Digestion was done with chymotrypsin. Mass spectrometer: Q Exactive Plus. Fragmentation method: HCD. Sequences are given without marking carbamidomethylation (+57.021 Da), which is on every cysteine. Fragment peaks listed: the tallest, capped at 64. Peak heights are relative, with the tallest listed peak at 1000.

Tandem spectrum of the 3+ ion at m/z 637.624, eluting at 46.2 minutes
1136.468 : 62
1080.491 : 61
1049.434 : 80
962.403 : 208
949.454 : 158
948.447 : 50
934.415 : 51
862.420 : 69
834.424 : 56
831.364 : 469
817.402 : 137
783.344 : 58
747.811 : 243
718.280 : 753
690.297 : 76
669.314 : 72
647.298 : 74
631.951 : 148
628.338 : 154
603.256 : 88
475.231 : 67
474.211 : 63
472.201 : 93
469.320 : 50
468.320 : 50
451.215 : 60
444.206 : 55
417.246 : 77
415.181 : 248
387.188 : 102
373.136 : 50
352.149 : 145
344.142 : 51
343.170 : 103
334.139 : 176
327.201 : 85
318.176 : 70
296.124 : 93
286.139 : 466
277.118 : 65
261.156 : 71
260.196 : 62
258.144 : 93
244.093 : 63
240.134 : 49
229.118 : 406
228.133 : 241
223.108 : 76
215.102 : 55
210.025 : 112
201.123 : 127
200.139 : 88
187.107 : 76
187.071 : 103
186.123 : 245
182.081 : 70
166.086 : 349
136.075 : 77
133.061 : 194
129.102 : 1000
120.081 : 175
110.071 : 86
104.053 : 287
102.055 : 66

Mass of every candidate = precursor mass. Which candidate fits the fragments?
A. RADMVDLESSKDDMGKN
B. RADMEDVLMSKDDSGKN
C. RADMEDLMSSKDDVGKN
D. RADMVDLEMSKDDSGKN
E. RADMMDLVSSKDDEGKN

C

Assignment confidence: firm, 99%
Identified fragments: b6 718.280; b7 831.364; immonium M 104.053; b13^2 747.811; b8 962.403; y1 133.061; y9 949.454; precursor-NH3^3 631.951; b3 343.170; b5 603.256; b9 1049.434; y4 417.246; b12^2 690.297; y6 647.298; y2 261.156; y3 318.176; y8 862.420; y9^2 475.231; immonium E 102.055; b4 474.211; b10 1136.468; y10 1080.491; a8 934.415